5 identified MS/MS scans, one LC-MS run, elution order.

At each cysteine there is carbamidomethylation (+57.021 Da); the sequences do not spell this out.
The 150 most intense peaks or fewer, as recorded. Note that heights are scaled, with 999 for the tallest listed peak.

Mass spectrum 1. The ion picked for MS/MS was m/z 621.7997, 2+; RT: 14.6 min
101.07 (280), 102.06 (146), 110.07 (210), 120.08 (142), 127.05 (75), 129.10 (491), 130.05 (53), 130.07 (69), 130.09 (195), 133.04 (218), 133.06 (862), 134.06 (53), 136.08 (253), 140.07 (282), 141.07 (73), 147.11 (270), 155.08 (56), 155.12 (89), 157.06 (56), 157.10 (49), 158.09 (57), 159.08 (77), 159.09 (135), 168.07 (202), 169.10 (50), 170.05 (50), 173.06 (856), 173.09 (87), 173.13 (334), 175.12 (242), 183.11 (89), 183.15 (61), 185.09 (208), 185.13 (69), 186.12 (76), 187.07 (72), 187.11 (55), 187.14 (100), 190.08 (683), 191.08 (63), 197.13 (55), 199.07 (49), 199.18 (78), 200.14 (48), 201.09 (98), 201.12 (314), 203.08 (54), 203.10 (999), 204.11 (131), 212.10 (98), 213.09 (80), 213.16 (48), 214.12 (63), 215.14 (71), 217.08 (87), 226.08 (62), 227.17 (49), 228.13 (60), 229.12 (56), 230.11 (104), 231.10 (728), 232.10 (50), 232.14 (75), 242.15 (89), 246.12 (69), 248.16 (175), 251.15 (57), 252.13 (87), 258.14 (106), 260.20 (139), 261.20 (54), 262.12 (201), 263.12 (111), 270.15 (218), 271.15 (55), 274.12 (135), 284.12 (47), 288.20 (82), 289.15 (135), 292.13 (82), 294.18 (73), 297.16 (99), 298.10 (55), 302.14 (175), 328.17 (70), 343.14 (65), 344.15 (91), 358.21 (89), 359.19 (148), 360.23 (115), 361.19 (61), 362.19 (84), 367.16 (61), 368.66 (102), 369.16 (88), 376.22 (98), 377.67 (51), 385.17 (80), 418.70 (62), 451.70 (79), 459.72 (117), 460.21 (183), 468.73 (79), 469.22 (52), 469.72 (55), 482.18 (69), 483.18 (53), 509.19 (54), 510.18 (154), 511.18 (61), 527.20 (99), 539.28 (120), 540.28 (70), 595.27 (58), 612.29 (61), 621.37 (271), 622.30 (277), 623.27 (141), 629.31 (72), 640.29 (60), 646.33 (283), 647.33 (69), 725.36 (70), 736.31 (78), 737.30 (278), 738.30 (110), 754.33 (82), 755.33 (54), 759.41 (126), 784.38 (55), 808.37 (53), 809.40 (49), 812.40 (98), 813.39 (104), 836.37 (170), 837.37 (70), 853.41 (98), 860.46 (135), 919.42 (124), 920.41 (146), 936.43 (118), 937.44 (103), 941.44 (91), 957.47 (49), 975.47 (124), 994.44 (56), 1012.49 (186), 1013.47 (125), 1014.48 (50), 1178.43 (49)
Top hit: QTCHINVTVGN
Confidence: 0.99
Monoisotopic mass: 1241.5823 Da | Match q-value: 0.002 | Neutral mass: 1241.585 Da
Identified fragments: 133.06 = y1, 173.06 = y2-NH3, 190.08 = y2, 101.07 = a1, 737.30 = b6-NH3, 133.04 = Imm-C(cam), 110.07 = Imm-H, 836.37 = b7-NH3, 510.18 = b4-NH3, 289.15 = y3, 1013.47 = y9, 936.43 = b8-H2O, 738.30 = b6-NH3 isotope, 258.14 = TVG internal, 230.11 = b2, 937.44 = b8-H2O isotope, 368.66 = b6-H2O++, 527.20 = b4, 212.10 = b2-H2O, 853.41 = b7, 369.16 = b6-H2O++ isotope, 754.33 = b6, 213.09 = b2-NH3, 468.73 = b8-H2O++, 736.31 = b6-H2O, 837.37 = b7-NH3 isotope, 191.08 = y2 isotope, 418.70 = b7-NH3++, 612.29 = a5, 511.18 = b4-NH3 isotope, 640.29 = b5, 469.72 = b8-NH3++ isotope, 509.19 = b4-H2O, 755.33 = b6 isotope, 134.06 = y1 isotope, 469.22 = b8-NH3++, 377.67 = b6++, 1014.48 = y9 isotope
Another precursor seems to contribute: TEAESWYQTK (2+), giving 147.11 = y1, 231.10 = b2, 248.16 = y2, 302.14 = b3, 376.22 = y3, 539.28 = y4, 725.36 = y5, 812.40 = y6, 941.44 = y7

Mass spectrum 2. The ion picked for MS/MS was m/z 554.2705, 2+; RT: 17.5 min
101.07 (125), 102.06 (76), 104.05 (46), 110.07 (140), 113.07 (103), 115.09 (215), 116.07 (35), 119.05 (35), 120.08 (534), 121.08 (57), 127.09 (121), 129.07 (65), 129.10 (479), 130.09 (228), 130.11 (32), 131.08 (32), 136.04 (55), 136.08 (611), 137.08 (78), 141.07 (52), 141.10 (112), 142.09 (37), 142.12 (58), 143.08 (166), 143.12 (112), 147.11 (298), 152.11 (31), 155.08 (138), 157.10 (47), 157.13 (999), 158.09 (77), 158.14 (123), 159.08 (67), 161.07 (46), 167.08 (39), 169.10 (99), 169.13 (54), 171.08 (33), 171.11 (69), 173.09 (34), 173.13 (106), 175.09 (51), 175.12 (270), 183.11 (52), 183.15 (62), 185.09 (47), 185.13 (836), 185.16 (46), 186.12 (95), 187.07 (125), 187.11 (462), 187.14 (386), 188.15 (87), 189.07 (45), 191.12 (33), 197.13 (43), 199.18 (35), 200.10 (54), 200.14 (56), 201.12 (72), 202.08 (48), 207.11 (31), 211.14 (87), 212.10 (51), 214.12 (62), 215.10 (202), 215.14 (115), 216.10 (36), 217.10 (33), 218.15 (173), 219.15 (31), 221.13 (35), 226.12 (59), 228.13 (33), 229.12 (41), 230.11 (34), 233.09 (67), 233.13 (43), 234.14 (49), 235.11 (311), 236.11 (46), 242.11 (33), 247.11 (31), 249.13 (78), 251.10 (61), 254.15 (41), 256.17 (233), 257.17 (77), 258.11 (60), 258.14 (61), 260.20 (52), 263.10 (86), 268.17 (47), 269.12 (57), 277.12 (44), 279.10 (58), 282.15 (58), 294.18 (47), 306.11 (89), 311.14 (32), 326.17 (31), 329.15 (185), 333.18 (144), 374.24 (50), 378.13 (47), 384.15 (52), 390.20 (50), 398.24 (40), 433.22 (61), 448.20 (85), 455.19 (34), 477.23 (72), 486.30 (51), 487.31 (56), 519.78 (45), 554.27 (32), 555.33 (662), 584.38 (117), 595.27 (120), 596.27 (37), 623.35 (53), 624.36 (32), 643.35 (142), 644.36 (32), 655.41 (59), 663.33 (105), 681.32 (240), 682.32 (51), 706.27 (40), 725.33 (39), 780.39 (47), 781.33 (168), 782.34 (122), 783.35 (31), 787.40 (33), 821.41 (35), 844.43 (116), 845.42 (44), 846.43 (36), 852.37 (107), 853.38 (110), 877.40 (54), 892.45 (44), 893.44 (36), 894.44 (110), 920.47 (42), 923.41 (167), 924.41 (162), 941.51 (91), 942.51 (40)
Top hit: ALAAGEFDDAK
Confidence: 0.99
Monoisotopic mass: 1106.5244 Da | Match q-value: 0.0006 | Neutral mass: 1106.526 Da
Identified fragments: 157.13 = a2, 185.13 = b2, 120.08 = Imm-F, 129.10 = y1-H2O, 147.11 = y1, 256.17 = b3, 130.09 = y1-NH3, 329.15 = AAGE internal, 218.15 = y2, 781.33 = y7, 923.41 = y9, 924.41 = y9 isotope, 333.18 = y3, 158.14 = a2 isotope, 782.34 = y7 isotope, 595.27 = y5, 853.38 = y8 isotope, 852.37 = y8, 448.20 = y4, 257.17 = b3 isotope, 102.06 = Imm-E, 201.12 = y2-NH3, 258.11 = AGE internal, 121.08 = Imm-F isotope, 200.14 = y2-H2O, 200.10 = AAG internal, 378.13 = FDD internal, 596.27 = y5 isotope, 554.27 = prec++, 130.11 = y1-H2O isotope, 783.35 = y7 2nd isotope, 219.15 = y2 isotope

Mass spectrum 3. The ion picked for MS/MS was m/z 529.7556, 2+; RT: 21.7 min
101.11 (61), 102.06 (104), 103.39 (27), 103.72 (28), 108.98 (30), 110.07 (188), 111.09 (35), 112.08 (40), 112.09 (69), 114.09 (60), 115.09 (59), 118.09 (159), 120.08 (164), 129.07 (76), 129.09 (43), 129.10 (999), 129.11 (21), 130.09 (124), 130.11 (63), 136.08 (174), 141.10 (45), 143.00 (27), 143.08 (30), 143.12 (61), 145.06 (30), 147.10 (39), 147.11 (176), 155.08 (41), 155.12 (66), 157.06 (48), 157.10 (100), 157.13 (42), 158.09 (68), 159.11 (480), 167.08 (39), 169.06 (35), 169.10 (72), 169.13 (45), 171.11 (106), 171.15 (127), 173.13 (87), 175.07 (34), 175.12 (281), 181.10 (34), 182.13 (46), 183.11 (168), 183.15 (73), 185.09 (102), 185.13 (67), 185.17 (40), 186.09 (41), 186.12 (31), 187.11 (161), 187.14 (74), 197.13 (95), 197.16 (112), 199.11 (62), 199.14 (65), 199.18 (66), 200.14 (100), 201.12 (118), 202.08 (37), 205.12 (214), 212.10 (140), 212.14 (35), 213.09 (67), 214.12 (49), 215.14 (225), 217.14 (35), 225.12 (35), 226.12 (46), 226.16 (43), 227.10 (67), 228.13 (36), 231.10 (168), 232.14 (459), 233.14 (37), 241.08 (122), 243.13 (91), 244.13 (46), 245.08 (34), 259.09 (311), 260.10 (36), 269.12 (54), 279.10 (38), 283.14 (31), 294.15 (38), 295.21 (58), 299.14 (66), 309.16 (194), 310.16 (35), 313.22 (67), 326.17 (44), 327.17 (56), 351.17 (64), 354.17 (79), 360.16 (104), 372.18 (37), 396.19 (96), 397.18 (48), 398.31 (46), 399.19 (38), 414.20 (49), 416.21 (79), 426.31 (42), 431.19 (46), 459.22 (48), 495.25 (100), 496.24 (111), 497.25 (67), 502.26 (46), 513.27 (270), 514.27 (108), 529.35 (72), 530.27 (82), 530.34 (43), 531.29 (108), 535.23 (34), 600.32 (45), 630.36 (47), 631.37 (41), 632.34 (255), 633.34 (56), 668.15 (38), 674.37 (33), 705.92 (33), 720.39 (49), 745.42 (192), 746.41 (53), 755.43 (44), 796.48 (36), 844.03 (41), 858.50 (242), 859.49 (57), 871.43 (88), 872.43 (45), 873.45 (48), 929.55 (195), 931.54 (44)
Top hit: EEISSPPNSV
Confidence: 0.95
Monoisotopic mass: 1057.4928 Da | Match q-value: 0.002 | Neutral mass: 1057.497 Da
Identified fragments: 259.09 = b2, 513.27 = y5, 205.12 = y2, 231.10 = a2, 187.11 = y2-H2O, 118.09 = y1, 241.08 = b2-H2O, 496.24 = y5-NH3, 514.27 = y5 isotope, 102.06 = a1, 495.25 = y5-H2O, 416.21 = y4, 354.17 = b3-H2O, 497.25 = y5-NH3 isotope, 399.19 = y4-NH3, 372.18 = b3, 260.10 = b2 isotope

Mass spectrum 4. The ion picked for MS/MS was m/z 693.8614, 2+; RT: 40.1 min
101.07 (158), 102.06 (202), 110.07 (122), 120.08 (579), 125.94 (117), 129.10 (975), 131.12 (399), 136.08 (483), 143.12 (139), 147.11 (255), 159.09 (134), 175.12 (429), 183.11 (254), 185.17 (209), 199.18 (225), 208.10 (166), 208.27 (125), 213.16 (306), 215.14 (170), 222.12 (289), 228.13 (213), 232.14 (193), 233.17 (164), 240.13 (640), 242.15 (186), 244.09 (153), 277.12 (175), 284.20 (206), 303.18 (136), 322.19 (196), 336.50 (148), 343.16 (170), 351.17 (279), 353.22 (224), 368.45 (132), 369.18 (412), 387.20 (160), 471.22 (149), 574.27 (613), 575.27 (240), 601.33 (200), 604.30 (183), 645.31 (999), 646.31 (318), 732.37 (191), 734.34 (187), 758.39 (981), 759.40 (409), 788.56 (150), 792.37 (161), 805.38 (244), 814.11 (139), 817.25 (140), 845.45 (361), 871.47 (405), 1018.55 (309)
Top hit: [Gln->pyro-Glu]-QKEFLLAGNNNR
Confidence: 0.99
Monoisotopic mass: 1385.7052 Da | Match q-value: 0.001 | Neutral mass: 1385.708 Da
Identified fragments: 645.31 = y6, 758.39 = y7, 240.13 = b2, 574.27 = y5, 120.08 = Imm-F, 175.12 = y1, 369.18 = b3, 759.40 = y7 isotope, 871.47 = y8, 646.31 = y6 isotope, 1018.55 = y9, 222.12 = b2-H2O, 351.17 = b3-H2O, 575.27 = y5 isotope, 102.06 = Imm-E, 242.15 = LAG internal, 101.07 = Imm-Q

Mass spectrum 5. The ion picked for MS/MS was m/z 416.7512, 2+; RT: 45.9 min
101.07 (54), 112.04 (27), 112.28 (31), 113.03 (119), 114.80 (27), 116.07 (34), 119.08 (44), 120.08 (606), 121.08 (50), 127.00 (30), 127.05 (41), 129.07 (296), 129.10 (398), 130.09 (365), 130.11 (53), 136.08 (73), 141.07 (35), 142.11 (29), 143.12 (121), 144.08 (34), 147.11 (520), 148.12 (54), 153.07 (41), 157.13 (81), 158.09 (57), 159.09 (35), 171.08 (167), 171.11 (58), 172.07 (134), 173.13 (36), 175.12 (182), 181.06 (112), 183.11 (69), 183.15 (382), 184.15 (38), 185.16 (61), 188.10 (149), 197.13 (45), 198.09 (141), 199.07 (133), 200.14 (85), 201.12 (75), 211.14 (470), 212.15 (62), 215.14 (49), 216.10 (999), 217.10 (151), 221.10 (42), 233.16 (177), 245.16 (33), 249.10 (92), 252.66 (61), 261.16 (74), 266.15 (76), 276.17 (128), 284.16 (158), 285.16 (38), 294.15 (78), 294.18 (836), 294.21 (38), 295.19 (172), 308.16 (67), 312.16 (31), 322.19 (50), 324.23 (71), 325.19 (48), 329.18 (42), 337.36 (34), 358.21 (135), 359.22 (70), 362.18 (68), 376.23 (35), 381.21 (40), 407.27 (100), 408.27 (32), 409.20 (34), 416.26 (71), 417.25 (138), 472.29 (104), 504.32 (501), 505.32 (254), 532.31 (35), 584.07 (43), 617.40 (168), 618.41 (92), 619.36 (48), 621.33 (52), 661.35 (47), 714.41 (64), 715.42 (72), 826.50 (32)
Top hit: TNLPIFK
Confidence: 0.90
Monoisotopic mass: 831.4854 Da | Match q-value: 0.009 | Neutral mass: 831.488 Da
Identified fragments: 216.10 = b2, 294.18 = y2, 120.08 = Imm-F, 147.11 = y1, 504.32 = y4, 211.14 = LP internal, 129.10 = y1-H2O, 183.15 = LP-CO internal, 130.09 = y1-NH3, 505.32 = y4 isotope, 233.16 = IF-CO internal, 295.19 = y2 isotope, 617.40 = y5, 217.10 = b2 isotope, 188.10 = a2, 198.09 = b2-H2O, 358.21 = PIF internal, 199.07 = b2-NH3, 276.17 = y2-H2O, 407.27 = y3, 618.41 = y5 isotope, 261.16 = IF internal, 324.23 = LPI internal, 359.22 = PIF internal isotope, 714.41 = y6-NH3, 212.15 = LP internal isotope, 252.66 = y4++, 148.12 = y1 isotope, 130.11 = y1-H2O isotope, 121.08 = Imm-F isotope, 325.19 = NLP internal, 329.18 = b3, 184.15 = LP-CO internal isotope, 409.20 = b4-NH3, 408.27 = y3 isotope, 312.16 = b3-NH3

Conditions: A metaproteomics workflow combining differential centrifugation, filtration and free-flow isoelectric focusing (FFIEF) was developed to reduce host interference and enrich low-abundant bacteria in saliva. Pooled saliva microbiome samples from healthy subjects and lung cancer patients were fractionated into 8 FFIEF fractions and compared to characterise lung cancer-associated bacteria and functions. Protein cleavage by trypsin. Mass spectrometer: Q Exactive Plus. Fragmentation method: HCD.